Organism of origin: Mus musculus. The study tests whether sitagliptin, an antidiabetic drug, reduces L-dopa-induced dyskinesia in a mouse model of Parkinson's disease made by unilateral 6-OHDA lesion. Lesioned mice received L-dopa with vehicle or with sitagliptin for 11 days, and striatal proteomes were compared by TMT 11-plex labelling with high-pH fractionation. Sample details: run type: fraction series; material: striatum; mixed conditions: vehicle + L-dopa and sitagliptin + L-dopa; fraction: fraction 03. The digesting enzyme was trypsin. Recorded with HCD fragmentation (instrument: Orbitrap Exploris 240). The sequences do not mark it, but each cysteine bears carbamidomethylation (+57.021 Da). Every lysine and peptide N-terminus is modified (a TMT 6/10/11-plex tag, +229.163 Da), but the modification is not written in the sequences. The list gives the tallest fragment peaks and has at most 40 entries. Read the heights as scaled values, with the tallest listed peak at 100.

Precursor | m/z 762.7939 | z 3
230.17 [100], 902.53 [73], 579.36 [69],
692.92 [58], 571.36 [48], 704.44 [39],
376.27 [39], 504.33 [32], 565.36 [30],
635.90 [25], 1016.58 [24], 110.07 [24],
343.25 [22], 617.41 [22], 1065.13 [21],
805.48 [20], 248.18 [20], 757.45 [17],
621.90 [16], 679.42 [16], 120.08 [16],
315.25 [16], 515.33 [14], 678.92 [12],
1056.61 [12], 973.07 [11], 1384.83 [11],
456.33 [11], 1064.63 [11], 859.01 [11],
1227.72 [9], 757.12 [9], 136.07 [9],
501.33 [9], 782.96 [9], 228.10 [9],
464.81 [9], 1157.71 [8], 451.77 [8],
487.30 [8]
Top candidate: IIDKTQLNPTSLQK (confident)
Molecular formula: C94[13C]12H183N22[15N]3O29
Monoisotopic mass: 2285.3927 Da
Precursor error: -14.4 ppm
Share of listed intensity explained: 75%
Bonds covered: 13 of 13
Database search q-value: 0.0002
Order not shown by the fragments: none
Explained peaks: 230.17: tag ion, 315.25: a1, 343.25: b1, 376.27: y1, 451.77: y6(2+), 456.33: b2, 464.81: b4(2+), 487.30: y2-17, 504.33: y2, 515.33: b5(2+), 571.36: b3, 579.36: b6(2+), 617.41: y3, 635.90: b7(2+), 692.92: b8(2+), 704.44: y4, 757.12: prec-17(3+), 757.45: prec-17(3+)+i, 782.96: b10-18(2+), 805.48: y5, 902.53: y6, 1016.58: y7, 1157.71: b6, 1384.83: b8